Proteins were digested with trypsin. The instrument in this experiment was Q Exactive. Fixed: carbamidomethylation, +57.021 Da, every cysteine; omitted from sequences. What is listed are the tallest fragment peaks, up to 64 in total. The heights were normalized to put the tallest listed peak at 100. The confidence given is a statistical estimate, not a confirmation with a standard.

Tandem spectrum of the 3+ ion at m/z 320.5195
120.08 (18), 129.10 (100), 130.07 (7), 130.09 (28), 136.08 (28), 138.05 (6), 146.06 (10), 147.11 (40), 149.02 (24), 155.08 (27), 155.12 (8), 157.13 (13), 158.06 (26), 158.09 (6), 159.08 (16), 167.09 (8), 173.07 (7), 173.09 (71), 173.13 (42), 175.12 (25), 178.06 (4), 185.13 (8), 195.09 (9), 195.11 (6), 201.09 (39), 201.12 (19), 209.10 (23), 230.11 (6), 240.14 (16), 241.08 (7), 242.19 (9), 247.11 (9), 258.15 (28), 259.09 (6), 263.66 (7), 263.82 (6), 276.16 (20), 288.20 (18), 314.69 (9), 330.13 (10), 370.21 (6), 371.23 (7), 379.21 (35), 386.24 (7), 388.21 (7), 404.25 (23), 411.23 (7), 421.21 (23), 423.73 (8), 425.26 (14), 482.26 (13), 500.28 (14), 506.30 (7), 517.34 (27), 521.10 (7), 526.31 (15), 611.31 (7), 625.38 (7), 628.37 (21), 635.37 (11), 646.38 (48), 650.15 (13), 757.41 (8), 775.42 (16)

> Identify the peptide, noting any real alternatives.
LAEELKEK
Match probability: 99%

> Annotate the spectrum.
129.10 y1-H2O; 646.38 y5; 147.11 y1; 379.21 y6-H2O++; 130.09 y1-NH3; 258.15 y2-H2O; 517.34 y4; 404.25 y3; 628.37 y5-H2O; 276.16 y2; 775.42 y6; 500.28 EELK internal; 157.13 a2; 330.13 AEE internal; 314.69 y5-H2O++; 423.73 y7++; 185.13 b2; 757.41 y6-H2O; 386.24 y3-H2O; 388.21 y6++; 371.23 ELK internal; 130.07 y2-NH3++

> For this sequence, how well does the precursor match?
Calculated m/z 320.5184 implies an error of +3.3 ppm.

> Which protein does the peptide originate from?
WIT1/2 N-terminal helical bundle domain-containing protein (AXX17_At2g28560, A0A178VW20), residues 363 to 370 (not unique: other genes encoding it, 2).

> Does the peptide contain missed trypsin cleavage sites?
1 in total, after K6.